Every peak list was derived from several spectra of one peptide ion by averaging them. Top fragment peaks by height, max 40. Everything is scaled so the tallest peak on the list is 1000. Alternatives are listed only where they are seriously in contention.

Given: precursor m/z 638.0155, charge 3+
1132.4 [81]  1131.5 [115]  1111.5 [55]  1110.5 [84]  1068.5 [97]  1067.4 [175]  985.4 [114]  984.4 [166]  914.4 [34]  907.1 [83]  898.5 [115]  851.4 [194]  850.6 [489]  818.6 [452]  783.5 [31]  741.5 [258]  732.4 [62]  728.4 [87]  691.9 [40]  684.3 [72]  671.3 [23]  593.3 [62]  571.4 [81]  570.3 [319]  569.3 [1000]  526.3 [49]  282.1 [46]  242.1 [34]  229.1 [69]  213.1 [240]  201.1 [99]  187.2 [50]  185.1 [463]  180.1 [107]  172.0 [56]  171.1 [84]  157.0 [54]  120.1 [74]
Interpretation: VLM(ox)ATNRPDTLDPALLR
Estimated confidence: near certain, 99%
PTMs: oxidation on M3
Chemical formula: C82H142N24O26S
Intensity explained: 59%
Bond coverage: 8 of 16
Order not shown by the fragments: M3-A4, T5-R7, P8-D9, T10-L11, P13-A14, L15-R17
Peak labels:
1132.4 [81][?]  1131.5 [115][?]  1111.5 [55][y10 13C]  1110.5 [84][y10]  1068.5 [97][?]  1067.4 [175][?]  985.4 [114][?]  984.4 [166][?]  914.4 [34][?]  907.1 [83][y16²⁺]  898.5 [115][y8]  851.4 [194][?]  850.6 [489][y15²⁺]  818.6 [452][?]  783.5 [31][?]  741.5 [258][y13²⁺]  732.4 [62][y13-H2O²⁺]  728.4 [87][?]  691.9 [40][?]  684.3 [72][y6]  671.3 [23][?]  593.3 [62][?]  571.4 [81][?]  570.3 [319][y5 13C]  569.3 [1000][y5]  526.3 [49][?]  282.1 [46][?]  242.1 [34][?]  229.1 [69][?]  213.1 [240][b2]  201.1 [99][y3²⁺]  187.2 [50][?]  185.1 [463][a2]  180.1 [107][?]  172.0 [56][?]  171.1 [84][?]  157.0 [54][y1-H2O]  120.1 [74][?]

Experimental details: Derived from Zea mays. Fragmentation | HCD. Expect fragment mass errors of up to 0.5 m/z.